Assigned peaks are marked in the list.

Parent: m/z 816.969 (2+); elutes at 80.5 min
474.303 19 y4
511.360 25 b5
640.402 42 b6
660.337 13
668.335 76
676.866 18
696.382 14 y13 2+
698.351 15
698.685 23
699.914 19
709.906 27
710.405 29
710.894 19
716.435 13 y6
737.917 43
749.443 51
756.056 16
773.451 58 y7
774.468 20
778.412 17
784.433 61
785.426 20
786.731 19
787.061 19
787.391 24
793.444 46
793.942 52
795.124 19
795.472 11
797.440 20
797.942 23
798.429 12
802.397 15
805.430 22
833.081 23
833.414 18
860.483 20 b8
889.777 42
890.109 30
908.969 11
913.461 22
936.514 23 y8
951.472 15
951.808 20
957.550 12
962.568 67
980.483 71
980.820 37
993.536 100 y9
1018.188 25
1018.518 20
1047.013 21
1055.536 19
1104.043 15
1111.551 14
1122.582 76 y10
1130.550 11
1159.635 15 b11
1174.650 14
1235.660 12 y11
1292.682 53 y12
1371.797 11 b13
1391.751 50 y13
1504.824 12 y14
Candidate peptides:
  KIVGLEGYGLEIVSR (near certain)
Modified residues: none
Formula: C74H125N19O22
Calculated mass: 1631.9247 Da
Share of listed intensity explained: 30%
Precursor neutral mass: 1631.923 Da
Order not fixed by the main ion series: L10-E11, I12-V13, S14-R15

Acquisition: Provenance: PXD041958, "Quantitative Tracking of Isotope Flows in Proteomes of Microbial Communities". Sample details: organism: acid mine drainage microbial community; material: biofilm; time: time point 0; setting: laboratory bioreactor, 40 °C, aerobic. The protein sample was treated with trypsin for digestion. Measured on LTQ Orbitrap Velos (CID).